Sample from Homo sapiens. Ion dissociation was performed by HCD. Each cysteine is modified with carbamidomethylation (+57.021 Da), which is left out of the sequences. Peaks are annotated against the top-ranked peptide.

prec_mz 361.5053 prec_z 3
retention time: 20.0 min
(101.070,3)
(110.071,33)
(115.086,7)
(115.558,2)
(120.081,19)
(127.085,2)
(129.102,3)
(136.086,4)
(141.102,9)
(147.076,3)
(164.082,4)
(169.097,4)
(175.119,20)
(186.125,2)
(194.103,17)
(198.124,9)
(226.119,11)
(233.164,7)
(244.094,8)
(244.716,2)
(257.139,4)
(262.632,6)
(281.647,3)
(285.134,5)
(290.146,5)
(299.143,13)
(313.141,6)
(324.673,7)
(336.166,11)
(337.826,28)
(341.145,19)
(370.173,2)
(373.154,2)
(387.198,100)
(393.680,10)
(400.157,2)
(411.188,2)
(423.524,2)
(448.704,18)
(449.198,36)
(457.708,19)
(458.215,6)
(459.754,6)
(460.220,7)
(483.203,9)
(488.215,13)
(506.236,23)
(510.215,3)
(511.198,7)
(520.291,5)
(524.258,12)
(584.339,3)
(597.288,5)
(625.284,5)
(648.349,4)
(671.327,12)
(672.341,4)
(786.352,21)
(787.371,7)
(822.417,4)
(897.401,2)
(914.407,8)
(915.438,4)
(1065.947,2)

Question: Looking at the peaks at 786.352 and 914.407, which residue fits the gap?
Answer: The observed gap, 128.055, agrees with the residue mass of glutamine (Q), 128.059.

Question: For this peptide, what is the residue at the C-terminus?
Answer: That is arginine (R).

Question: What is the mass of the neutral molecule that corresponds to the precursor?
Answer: Using (m/z − 1.00728) × 3, the mass is 1081.494 Da.

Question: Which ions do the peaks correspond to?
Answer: 101.070 (imm(Q)), 110.071 (imm(H)), 120.081 (imm(F)), 141.102 (a2), 169.097 (b2), 175.119 (y1), 194.103 (y3++), 198.124 (int. PQ-CO), 226.119 (int. PQ), 244.094 (int. QD), 257.139 (int. FH-CO), 262.632 (y4++), 285.134 (int. FH), 290.146 (y2), 336.166 (y5++), 337.826 (y8+++), 341.145 (int. PQD), 370.173 (y3-NH3), 387.198 (y3), 393.680 (y6++), 448.704 (y7-H2O++), 449.198 (y7-NH3++), 457.708 (y7++), 488.215 (int. PQDF), 506.236 (y8++), 524.258 (y4), 671.327 (y5), 786.352 (y6), 914.407 (y7)

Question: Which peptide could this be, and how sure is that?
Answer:
  APQDFHPDR [confident]